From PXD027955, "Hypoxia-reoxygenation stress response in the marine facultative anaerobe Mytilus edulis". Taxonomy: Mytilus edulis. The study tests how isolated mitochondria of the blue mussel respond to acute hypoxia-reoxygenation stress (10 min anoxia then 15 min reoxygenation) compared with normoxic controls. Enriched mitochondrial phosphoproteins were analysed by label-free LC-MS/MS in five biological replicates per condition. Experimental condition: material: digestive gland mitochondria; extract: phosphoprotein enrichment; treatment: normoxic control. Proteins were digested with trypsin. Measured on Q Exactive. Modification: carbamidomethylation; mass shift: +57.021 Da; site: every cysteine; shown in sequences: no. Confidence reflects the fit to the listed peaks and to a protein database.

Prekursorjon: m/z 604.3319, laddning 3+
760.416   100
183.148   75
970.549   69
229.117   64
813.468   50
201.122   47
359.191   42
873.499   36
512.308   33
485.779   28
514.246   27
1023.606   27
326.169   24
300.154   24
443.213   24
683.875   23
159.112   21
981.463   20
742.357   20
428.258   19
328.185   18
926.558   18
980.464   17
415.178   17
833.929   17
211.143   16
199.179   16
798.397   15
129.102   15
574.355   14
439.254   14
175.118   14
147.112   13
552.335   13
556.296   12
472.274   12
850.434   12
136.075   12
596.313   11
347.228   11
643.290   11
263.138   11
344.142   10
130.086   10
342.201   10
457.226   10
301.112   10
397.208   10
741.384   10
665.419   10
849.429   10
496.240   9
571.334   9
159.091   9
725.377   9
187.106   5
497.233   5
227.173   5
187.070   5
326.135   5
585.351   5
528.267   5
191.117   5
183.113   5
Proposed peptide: VEVDLADVPIGENLTVK
Reliability: high, 99%
Elemental formula: C80H135N19O28
Theoretical neutral mass: 1809.9724 Da
Precursor error: +0.8 ppm
Protein match: Cytochrome b-c1 complex subunit Rieske, mitochondrial (MEDL_60167, A0A8S3V1V5)
Residues: 147-163
Residues the ladder does not order: V1-E2, A6-D7, G11-E12, N13-L14, T15-V16
Peak annotations: y1-H2O+ 129.10 | y1-NH3+ 130.09 | y1+ 147.11 | a2+ 201.12 | b2+ 229.12 | internal-DLA 300.15 | internal-GEN 301.11 | internal-EVD-H2O 326.14 | b3+ 328.19 | internal-EVD 344.14 | y3+ 347.23 | internal-PIGE 397.21 | internal-DLAD 415.18 | b4+ 443.21 | internal-EVDL 457.23 | y9++ 485.78 | b5+ 556.30 | y5+ 574.36 | b7+ 742.36 | y7+ 760.42 | y8+ 873.50 | y9+ 970.55